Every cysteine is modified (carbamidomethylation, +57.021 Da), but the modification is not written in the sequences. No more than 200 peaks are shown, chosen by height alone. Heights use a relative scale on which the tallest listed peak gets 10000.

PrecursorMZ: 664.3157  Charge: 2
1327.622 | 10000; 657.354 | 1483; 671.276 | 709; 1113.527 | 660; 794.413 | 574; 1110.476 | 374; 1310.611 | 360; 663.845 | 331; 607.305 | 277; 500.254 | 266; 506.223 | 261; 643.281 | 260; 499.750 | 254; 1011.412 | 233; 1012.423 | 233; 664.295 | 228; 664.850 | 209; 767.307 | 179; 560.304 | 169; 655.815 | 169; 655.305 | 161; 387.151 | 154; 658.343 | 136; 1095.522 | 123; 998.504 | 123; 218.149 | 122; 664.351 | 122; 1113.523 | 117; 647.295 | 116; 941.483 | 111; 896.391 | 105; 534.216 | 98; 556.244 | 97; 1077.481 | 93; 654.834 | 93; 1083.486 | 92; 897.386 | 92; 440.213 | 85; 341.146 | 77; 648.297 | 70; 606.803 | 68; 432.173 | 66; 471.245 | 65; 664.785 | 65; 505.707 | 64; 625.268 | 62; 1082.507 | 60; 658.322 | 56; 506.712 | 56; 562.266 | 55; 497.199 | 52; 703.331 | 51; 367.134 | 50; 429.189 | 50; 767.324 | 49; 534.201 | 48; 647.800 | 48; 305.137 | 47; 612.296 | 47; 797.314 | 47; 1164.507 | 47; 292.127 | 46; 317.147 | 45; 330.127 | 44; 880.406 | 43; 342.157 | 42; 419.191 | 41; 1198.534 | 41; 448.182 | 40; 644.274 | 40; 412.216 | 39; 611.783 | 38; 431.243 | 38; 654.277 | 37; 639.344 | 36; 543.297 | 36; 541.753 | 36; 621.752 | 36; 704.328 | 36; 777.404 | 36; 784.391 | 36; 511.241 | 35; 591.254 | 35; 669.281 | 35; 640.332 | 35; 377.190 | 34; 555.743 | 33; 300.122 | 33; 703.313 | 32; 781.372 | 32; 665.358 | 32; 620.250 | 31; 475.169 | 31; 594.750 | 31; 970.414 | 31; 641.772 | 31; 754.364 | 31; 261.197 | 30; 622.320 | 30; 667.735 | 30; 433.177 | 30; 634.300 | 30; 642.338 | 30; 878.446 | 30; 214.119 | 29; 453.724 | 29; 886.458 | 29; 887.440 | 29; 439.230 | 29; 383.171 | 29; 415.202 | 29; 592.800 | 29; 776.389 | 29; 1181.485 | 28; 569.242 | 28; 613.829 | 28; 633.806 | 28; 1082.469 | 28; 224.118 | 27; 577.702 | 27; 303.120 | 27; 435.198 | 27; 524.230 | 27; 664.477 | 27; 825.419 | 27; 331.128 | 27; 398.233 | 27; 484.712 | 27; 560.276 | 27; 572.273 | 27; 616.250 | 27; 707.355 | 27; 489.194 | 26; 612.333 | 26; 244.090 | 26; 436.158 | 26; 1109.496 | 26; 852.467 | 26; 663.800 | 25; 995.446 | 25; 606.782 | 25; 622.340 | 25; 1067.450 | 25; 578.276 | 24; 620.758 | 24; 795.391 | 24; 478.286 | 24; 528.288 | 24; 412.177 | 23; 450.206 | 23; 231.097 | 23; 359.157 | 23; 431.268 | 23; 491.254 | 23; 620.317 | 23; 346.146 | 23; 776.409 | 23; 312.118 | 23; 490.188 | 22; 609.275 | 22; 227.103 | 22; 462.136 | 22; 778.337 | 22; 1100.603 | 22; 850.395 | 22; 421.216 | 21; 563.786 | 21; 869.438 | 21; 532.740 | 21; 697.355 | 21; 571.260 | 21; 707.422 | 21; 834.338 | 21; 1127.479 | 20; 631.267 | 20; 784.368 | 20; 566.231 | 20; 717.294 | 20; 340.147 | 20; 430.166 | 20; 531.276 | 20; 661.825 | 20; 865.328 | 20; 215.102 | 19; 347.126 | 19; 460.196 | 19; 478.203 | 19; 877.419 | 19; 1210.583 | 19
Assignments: 218.15 = y2 +AK | 560.30 = y5 +ENV | 657.35 = y6 +P | 794.41 = y7 +H | 941.48 = y8 +F | 471.25 = y8 2+ | 998.50 = y9 +G | 499.75 = y9 2+ | 1113.53 = y10 +D | 606.80 = y11 2+ +V | 215.10 = b2 +DV | 330.13 = b3 +D | 387.15 = b4 +G | 534.22 = b5 +F | 671.28 = b6 +H | 1011.41 = b9 +PEN | 1110.48 = b10 +V | 555.74 = b10 2+ | 591.25 = b11 2+ +A | 639.34 = y6-H2O | 640.33 = y6-NH3 | 776.41 = y7-H2O | 1095.52 = y10-H2O | 312.12 = b3-H2O | 497.20 = b9-H2O 2+ | 1164.51 = b11-NH3 | 359.16 = a4 | 506.22 = a5 | 643.28 = a6 | 655.31 = parent-H2O 2+ | 1327.62 = parent | 341.15 = int PEN | 342.16 = int GFH | 419.19 = int VDGF | 440.21 = int PENV | 478.20 = int HPEN | 500.25 = y9 2+ 13C | 1012.42 = b9 13C
Sequence: DVDGFHPENVAK
Probability: 0.99
Molecular formula: C58H86N16O20 | Explained intensity: 71% | Backbone bonds with an ion: 10 of 11 | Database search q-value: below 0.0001 | Protein's organism: Akkermansia muciniphila | Neutral mass: 1326.617 Da

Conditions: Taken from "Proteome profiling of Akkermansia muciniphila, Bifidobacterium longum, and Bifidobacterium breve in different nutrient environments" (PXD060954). Taxonomy: Akkermansia muciniphila ATCC BAA-835. Experimental condition: strain: ATCC BAA-835; treatment: monoculture; medium: BHI base medium; material: cell pellet; time: 24 h. Enzymatic digestion was performed using trypsin. The spectra were recorded on timsTOF Pro.